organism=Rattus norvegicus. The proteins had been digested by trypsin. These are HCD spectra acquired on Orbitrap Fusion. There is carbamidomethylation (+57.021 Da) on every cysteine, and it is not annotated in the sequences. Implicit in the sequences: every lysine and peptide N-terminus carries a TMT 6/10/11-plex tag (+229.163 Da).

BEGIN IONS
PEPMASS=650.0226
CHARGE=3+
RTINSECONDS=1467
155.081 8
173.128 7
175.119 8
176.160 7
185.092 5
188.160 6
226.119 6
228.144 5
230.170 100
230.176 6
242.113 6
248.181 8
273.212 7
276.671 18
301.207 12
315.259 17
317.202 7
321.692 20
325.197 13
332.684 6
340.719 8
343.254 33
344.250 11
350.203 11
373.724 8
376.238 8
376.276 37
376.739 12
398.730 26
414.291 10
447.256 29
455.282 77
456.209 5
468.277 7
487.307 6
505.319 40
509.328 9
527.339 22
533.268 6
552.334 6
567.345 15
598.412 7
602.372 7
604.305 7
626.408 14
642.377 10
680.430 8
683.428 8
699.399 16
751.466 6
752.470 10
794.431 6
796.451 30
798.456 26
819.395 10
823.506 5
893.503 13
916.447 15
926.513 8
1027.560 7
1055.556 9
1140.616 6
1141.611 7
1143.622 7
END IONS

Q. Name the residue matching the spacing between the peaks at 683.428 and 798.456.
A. The spacing of 115.028 matches aspartate (D), whose residue mass is 115.027.

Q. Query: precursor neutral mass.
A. Take the m/z, subtract 1.00728, multiply what remains by 3, and you get 1947.046 Da.

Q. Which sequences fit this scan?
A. LPSVGDQEPPGHEK
Confidence in the match: confident

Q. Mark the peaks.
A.
* 155.081 = int. PG
* 185.092 = int. PS
* 230.170 = intact tag
* 315.259 = a1
* 321.692 = y3^2
* 343.254 = b1
* 350.203 = y4^2
* 376.276 = y1
* 398.730 = y5^2
* 447.256 = y6^2
* 456.209 = int. PSVGD
* 487.307 = y2-H2O
* 505.319 = y2
* 509.328 = b3-H2O
* 527.339 = b3
* 598.412 = a4
* 626.408 = b4
* 642.377 = y3
* 683.428 = b5
* 699.399 = y4
* 796.451 = y5
* 798.456 = b6
* 893.503 = y6
* 926.513 = b7
* 1027.560 = a8
* 1055.556 = b8

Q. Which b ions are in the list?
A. b1, b3, b4, b5, b6, b7 and b8.

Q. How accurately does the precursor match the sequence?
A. The expected m/z is 650.0229, making the error -0.4 ppm.

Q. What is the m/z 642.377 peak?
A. At m/z 642.377 the ion is y3, which denotes the last 3 residues (HEK), charge 1+.

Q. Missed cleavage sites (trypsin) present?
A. There are none.